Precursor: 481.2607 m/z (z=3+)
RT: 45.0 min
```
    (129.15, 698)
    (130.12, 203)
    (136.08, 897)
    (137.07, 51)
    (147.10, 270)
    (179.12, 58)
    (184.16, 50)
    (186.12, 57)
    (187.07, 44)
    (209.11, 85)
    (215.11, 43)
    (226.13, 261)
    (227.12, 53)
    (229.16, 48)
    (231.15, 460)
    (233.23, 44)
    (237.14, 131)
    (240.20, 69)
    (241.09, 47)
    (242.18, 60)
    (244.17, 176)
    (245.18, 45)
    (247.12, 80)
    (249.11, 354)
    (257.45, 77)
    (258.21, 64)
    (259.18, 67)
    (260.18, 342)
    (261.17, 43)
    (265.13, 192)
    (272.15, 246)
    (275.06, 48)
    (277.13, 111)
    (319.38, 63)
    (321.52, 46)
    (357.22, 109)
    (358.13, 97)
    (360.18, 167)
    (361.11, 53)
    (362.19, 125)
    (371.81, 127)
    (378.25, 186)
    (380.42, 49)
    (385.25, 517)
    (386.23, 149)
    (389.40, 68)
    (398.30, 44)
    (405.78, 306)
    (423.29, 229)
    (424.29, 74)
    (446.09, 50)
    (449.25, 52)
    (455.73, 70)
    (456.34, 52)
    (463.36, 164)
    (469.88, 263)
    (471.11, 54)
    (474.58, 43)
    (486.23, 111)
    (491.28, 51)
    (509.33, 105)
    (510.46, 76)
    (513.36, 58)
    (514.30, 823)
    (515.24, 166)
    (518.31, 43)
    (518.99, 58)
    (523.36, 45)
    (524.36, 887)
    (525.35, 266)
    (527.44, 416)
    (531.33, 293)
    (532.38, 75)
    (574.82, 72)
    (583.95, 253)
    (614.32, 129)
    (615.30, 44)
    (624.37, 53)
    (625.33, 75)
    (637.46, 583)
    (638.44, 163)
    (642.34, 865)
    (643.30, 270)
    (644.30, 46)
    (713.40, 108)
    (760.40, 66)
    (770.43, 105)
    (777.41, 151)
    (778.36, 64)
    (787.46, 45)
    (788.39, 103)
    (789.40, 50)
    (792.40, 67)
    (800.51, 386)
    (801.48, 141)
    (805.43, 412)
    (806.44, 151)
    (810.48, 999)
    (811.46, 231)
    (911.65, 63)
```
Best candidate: RDIEQYITYLK 99%
Modifications: none
Error: -0.7 ppm
Matched intensity: 50%
Protein: Tyrosine recombinase XerC (xerC, B8I2V9)
Location: 28-38
Protein's organism: Ruminiclostridium cellulolyticum
Order taken from the database: R1-D2
Labelled peaks: 136.08 is Y immonium, 524.36 is y4, 642.34 is b5, 514.30 is b4, 129.15 is a1 or y1-H2O, 637.46 is y5, 385.25 is b3, 805.43 is b6, 800.51 is y6, 260.18 is y2, 147.10 is y1, 525.35 is y4 13C, 272.15 is b2, 423.29 is y3, 244.17 is a2, 515.24 is b4 13C, 638.44 is y5 13C, 806.44 is b6 13C, 386.23 is b3 13C, 801.48 is y6 13C, 357.22 is a3, 788.39 is b6-NH3, 424.29 is y3 13C, 319.38 is y5++, 242.18 is y2-H2O, 624.37 is b5-H2O, 789.40 is b6-NH3 13C

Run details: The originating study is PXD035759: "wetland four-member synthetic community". Recorded for this sample: organism: Ruminiclostridium cellulolyticum + Desulfovibrio vulgaris + Methanospirillum hungatei + Methanosaeta concilii; strain: H10 + Hildenborough + JF-1 + GP6; material: cells (quad-culture cell pellet); medium: modified VM medium with 10 g/L cellulose. The peptides result from digestion with trypsin. Instrument used: LTQ Orbitrap Elite. Fragmentation used: HCD. MS2 resolution: low (0.5 m/z tolerance).